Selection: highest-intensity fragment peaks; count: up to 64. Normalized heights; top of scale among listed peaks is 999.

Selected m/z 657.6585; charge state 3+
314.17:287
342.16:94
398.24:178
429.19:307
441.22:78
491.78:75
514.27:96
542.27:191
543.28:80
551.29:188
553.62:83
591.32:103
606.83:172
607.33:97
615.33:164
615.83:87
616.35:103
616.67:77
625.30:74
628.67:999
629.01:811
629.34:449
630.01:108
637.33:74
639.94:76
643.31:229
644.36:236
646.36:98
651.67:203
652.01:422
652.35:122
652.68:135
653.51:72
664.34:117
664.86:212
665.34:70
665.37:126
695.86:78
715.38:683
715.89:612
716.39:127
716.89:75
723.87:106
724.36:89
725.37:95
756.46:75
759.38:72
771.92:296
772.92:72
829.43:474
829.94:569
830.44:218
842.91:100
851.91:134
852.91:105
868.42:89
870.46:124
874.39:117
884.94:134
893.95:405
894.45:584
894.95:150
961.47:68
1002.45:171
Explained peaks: 398.24 is y3 +EIH, 644.36 is y5 +FV, 759.38 is y6 +D, 874.39 is y7 +D, 1002.45 is y8 +Q, 551.29 is y9^2+ +V, 715.38 is y12^2+ +TVK, 771.92 is y13^2+ +L, 829.43 is y14^2+ +D, 553.62 is y14^3+, 893.95 is y15^2+ +E, 628.67 is y16^3+ +P, 314.17 is b3 +SPE, 429.19 is b4 +D, 542.27 is b5 +L, 643.31 is b6 +T, 870.46 is b8 +VK, 664.34 is b12^2+, 851.91 is b15^2+ +FVE, 625.30 is b6-H2O, 724.36 is b7-H2O, 842.91 is b15-H2O^2+, 514.27 is a5, 615.33 is y10^2+ or a6, 652.01 is prec-H2O^3+, 543.28 is b5 isotope
Top hit: SPEDLTVKVQDDFVEIH [0.99]
Precursor error: -4.9 ppm | Explained intensity: 49% | Cleavages seen: 13 of 16 | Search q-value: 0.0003 | Species: Homo sapiens

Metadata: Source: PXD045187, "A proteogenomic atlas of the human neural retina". Taxon: Homo sapiens. Retina homogenised, reduced/alkylated, in-solution digestion with trypsin, chymotrypsin or LysC+AspN; Evosep One C18 (30 samples/day), timsTOF Pro 2, positive mode dda-PASEF. The sample: material: neural retina; clinical group: healthy (no visual impairment). The enzyme used for digestion was chymotrypsin. Which instrument? timsTOF Pro 2. Expect fragment mass errors of up to 0.5 m/z.